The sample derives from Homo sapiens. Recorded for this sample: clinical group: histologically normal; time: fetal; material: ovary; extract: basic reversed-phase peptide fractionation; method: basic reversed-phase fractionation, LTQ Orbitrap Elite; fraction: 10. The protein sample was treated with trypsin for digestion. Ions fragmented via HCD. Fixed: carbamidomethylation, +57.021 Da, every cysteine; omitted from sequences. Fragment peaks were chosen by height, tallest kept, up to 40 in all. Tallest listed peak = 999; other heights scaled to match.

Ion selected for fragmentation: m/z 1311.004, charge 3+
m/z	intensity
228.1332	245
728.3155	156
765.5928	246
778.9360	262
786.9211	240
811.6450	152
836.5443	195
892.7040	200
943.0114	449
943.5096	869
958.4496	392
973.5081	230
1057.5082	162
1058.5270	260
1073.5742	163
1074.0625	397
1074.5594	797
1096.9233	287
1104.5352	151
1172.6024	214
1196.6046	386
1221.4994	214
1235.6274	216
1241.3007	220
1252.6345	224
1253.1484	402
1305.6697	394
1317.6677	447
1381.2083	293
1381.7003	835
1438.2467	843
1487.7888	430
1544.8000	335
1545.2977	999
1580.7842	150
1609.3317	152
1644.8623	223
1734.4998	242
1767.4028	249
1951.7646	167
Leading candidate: LNTAEDAKDVIKEIEDFDSLEALRLEGNTVGVEAAR
Match confidence: probable
Modified residues: none | Elemental formula: C168H276N46O62 | Calculated monoisotopic mass: 3929.9858 Da | Bond coverage: 9 of 35 | Taxon: Homo sapiens | Observed mass: 3929.990 Da | Residues the ladder does not order: L1-N2, T3-K8, K12-E13, I14-D16, F17-D18, S19-E26, G27-R36
Peaks accounted for:
ion	m/z
b2	228.1332
y18^2+	943.0114
y18^2+ isotope	943.5096
b9	958.4496
y10	973.5081
b10	1057.5082
y20^2+	1074.0625
y20^2+ isotope	1074.5594
y23^2+	1252.6345
y25^2+	1381.2083
y25^2+ isotope	1381.7003
y28^2+	1544.8000
y28^2+ isotope	1545.2977